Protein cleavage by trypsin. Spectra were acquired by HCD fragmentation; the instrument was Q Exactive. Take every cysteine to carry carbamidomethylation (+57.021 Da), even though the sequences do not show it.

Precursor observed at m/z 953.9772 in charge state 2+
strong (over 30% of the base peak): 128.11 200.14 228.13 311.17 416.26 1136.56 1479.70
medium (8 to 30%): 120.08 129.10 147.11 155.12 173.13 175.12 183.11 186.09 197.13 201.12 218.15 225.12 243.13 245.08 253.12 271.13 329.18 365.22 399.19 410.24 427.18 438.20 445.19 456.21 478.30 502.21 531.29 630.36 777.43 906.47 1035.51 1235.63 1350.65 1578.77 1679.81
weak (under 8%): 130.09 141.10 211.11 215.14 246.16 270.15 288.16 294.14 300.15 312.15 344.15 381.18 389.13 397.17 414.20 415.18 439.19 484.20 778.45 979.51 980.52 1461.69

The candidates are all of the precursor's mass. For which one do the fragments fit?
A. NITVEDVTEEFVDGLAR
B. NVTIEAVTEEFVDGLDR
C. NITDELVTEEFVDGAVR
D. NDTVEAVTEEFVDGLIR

Answer: A
Matching b and y ions: 16 for A, 3 for B, 5 for C and 1 for D.

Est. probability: 99%
Matched peaks: 416.26 (y_4); 200.14 (a_2); 311.17 (b_3-H2O); 228.13 (b_2); 1136.56 (y_10); 1479.70 (y_13); 777.43 (y_7); 1350.65 (y_12); 173.13 (int(TV-CO)); 1235.63 (y_11); 201.12 (int(TV)); 1679.81 (y_15); 906.47 (y_8); 175.12 (y_1); 329.18 (b_3); 1035.51 (y_9); 183.11 (int(TV-H2O)); 120.08 (imm F); 1578.77 (y_14); 445.19 (int(TVED)); 410.24 (b_4-H2O); 531.29 (y_5); 245.08 (int(ED)); 197.13 (int(IT-H2O)); 630.36 (y_6); 246.16 (y_2); 1461.69 (y_13-H2O); 211.11 (b_2-NH3); 215.14 (int(IT)); 344.15 (int(VED))